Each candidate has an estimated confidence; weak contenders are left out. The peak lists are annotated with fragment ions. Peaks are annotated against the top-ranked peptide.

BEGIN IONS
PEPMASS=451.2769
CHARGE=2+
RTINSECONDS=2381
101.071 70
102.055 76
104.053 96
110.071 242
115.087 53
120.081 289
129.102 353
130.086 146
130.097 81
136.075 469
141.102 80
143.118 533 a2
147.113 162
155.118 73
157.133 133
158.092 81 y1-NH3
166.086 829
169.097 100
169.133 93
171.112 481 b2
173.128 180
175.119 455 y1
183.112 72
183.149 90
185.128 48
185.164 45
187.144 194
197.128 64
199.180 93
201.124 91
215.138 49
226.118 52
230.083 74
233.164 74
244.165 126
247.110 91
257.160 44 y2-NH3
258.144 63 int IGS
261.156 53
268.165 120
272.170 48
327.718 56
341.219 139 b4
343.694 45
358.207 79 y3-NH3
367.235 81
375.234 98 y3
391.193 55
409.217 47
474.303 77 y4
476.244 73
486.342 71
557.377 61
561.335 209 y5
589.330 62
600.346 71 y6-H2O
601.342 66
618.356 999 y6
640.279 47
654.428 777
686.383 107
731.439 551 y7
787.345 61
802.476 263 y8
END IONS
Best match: VAIGSVTVR (prob. 99%)
Modified residues: none
Calculated mass: 900.5393 Da
Precursor error: -0.0 ppm
Matched intensity: 39%
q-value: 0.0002
Measured neutral mass: 900.539 Da
Specificity: one end was not made by the enzyme
Order taken from the database: T7-V8

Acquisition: Species sampled: Drosophila melanogaster. The digestion used trypsin. Instrument: Q Exactive; fragmentation: HCD.